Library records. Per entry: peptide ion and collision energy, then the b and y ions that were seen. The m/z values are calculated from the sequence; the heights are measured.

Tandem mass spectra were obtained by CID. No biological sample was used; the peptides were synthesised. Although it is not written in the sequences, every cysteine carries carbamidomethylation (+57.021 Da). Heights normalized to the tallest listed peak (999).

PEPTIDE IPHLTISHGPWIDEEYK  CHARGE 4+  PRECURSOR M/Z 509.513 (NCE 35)
281.671 10 b(5)^2
310.176 80 y(2)
342.148 110 y(5)^2
348.203 20 b(3)
398.690 60 y(6)^2
413.893 110 b(11)^3
439.219 50 y(3)
450.259 30 b(8)^2
451.587 30 b(12)^3
478.769 20 b(9)^2
489.930 140 b(13)^3
491.729 50 y(7)^2
491.905 20 y(12)^3
527.296 20 b(10)^2
532.944 10 b(14)^3
540.256 10 y(8)^2
562.335 20 b(5)
563.282 40 y(14)^3
568.261 160 y(4)
575.958 20 b(15)^3
608.969 30 y(15)^3
620.335 549 b(11)^2
630.312 10 b(16)^3
641.320 999 y(16)^3
676.877 240 b(12)^2
680.812 10 y(11)^2
683.288 529 y(5)
734.391 50 b(13)^2
737.354 40 y(12)^2
787.878 20 y(13)^2
796.372 30 y(6)
798.912 50 b(14)^2
844.420 20 y(14)^2
863.433 20 b(15)^2

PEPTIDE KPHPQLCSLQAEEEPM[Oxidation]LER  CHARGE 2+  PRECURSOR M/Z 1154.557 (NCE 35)
363.214 20 b(3)
661.334 100 y(5)
790.376 50 y(6)
919.419 40 y(7)
924.927 20 y(15)^2
973.453 190 y(16)^2
1041.983 999 y(17)^2
1048.462 20 y(8)
1061.556 10 b(9)
1067.501 30 b(18)^2
1090.509 200 y(18)^2
1119.499 50 y(9)
1189.615 20 b(10)
1247.557 20 y(10)
1260.652 10 b(11)
1389.694 40 b(12)
1447.673 20 y(12)
1518.737 50 b(13)
1607.704 20 y(13)
1647.780 80 b(14)
1720.788 30 y(14)
1848.847 40 y(15)
1945.899 110 y(16)

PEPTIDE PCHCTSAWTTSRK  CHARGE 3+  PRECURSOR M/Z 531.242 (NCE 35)
246.150 17 y(4)^2
258.091 172 b(2)
278.094 34 b(4)^2
296.674 52 y(5)^2
303.214 34 y(2)
328.618 34 b(5)^2
372.134 52 b(6)^2
389.714 207 y(6)^2
390.246 190 y(3)
395.150 69 b(3)
407.652 52 b(7)^2
425.233 69 y(7)^2
491.294 500 y(4)
500.692 310 b(8)^2
519.272 534 y(9)^2
551.216 52 b(9)^2
555.180 34 b(4)
592.341 637 y(5)
599.288 258 y(10)^2
601.740 34 b(10)^2
645.255 34 b(11)^2
656.228 52 b(5)
667.817 999 y(11)^2
723.306 258 b(12)^2
743.260 69 b(6)
747.832 293 y(12)^2
778.421 241 y(6)
814.297 276 b(7)
849.458 52 y(7)
936.490 17 y(8)
1000.376 69 b(8)

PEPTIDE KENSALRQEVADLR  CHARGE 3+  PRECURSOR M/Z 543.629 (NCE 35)
175.119 30 y(1)
288.203 709 y(2)
474.267 10 y(4)
528.775 30 b(9)^2
573.336 20 y(5)
578.309 30 b(10)^2
585.833 20 y(10)^2
613.828 20 b(11)^2
629.349 30 y(11)^2
671.341 999 b(12)^2
686.371 160 y(12)^2
750.892 210 y(13)^2

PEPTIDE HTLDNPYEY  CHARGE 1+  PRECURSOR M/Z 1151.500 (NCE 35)
467.225 100 b(4)
474.187 10 y(3)
571.240 120 y(4)
581.268 410 b(5)
678.321 30 b(6)
685.283 110 y(5)
841.384 160 b(7)
913.394 50 y(7)
970.427 999 b(8)
1014.441 50 y(8)

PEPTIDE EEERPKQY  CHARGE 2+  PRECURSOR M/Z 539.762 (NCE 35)
310.140 187 y(2)
346.198 125 y(5)^2
410.719 312 y(6)^2
449.225 999 b(7)^2
475.241 187 y(7)^2
641.289 62 b(5)
691.389 187 y(5)
769.384 687 b(6)
820.431 250 y(6)

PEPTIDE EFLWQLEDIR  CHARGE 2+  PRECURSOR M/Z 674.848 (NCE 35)
277.118 120 b(2)
288.203 280 y(2)
390.202 110 b(3)
403.230 270 y(3)
480.251 210 y(7)^2
532.273 460 y(4)
536.793 190 y(8)^2
576.282 110 b(4)
610.327 30 y(9)^2
645.357 699 y(5)
704.340 80 b(5)
773.415 999 y(6)
817.424 100 b(6)
946.467 80 b(7)
959.495 619 y(7)
1061.494 120 b(8)
1072.579 190 y(8)
1174.578 70 b(9)

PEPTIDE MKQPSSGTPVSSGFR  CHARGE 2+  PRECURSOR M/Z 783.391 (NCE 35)
260.143 80 b(2)
379.209 20 y(3)
388.201 320 b(3)
457.724 10 b(9)^2
466.241 30 y(4)
485.254 10 b(4)
541.267 50 y(11)^2
550.774 10 b(11)^2
553.273 90 y(5)
572.286 20 b(5)
589.794 40 y(12)^2
652.341 20 y(6)
653.823 40 y(13)^2
659.318 30 b(6)
696.335 20 b(14)^2
716.340 30 b(7)
717.870 40 y(14)^2
749.394 240 y(7)
817.387 40 b(8)
850.442 30 y(8)
907.463 80 y(9)
994.495 60 y(10)
1013.508 40 b(10)
1081.527 40 y(11)
1100.541 10 b(11)
1178.580 999 y(12)
1306.639 110 y(13)
1391.662 30 b(14)